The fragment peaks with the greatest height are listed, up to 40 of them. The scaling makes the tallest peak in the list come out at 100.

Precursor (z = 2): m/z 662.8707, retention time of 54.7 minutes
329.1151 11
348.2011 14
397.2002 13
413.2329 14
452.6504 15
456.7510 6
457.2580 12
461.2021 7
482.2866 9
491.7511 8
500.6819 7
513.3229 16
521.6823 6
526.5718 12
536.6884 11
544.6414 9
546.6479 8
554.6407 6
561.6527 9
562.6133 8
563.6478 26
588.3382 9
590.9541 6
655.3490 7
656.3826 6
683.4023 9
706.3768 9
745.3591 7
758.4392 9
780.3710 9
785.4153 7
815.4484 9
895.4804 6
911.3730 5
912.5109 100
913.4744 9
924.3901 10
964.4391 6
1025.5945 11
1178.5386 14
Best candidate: VAELPGAVEALQK
Match confidence: high, 90%
Error: -9.8 ppm
Matched intensity: 33%
Cleavages seen: 5 of 12
From protein: Cytoskeleton associated protein 4 (CKAP4, F1ME65)
Taxon: Bos taurus
Observed mass: 1323.727 Da
Identified fragments:
b_4	413.23
y_5	588.34
y_7	758.44
y_8	815.45
y_9-NH3	895.48
y_9	912.51
y_10	1025.59

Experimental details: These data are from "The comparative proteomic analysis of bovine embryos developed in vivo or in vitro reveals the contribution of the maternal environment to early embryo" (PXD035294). The biological source of the sample is Bos taurus. The study compares the proteome of bovine embryos developed in vivo (recovered from superovulated, inseminated donors) with embryos produced in vitro, to assess the maternal contribution to early development. Pools of 4 grade-1 embryos at five stages (4-6 cell, 8-12 cell, morula, compact morula, blastocyst) were analysed by label-free quantitative nanoLC-MS/MS, with 3-4 pools per origin and stage. Protein digestion was performed with trypsin. Data were collected on timsTOF.